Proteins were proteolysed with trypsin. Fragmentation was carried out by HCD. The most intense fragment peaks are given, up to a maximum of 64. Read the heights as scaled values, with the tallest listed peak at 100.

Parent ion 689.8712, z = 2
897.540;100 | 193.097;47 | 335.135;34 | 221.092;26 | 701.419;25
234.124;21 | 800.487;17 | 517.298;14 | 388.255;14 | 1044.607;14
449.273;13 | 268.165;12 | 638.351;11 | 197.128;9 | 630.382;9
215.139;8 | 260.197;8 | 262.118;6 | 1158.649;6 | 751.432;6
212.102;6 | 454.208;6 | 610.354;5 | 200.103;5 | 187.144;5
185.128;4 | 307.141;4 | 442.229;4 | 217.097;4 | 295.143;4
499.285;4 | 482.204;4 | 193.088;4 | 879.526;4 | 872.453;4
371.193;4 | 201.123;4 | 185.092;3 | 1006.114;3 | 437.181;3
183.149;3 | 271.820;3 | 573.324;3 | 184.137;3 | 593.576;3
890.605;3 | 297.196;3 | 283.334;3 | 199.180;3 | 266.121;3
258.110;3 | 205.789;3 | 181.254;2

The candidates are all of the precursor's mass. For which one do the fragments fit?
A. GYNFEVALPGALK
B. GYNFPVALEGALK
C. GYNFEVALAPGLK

Candidate B: GYNFPVALEGALK.

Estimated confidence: secure, 99%
Peak labels: y2+ (260.197), y4+ (388.255), y5+ (517.298), y6+ (630.382), y7+ (701.419), y8+ (800.487), y9+ (897.540), y9++ (449.273), y10+ (1044.607), y11+ (1158.649), b2+ (221.092), b3+ (335.135), b4+ (482.204), y5-H2O+ (499.285), y9-H2O+ (879.526), a2+ (193.097), a3+ (307.141), a4+ (454.208), AL internal (185.128), PV internal (197.128), NF-CO internal (234.124), EGA internal (258.110), NF internal (262.118), PVA internal (268.165), ALEG internal (371.193)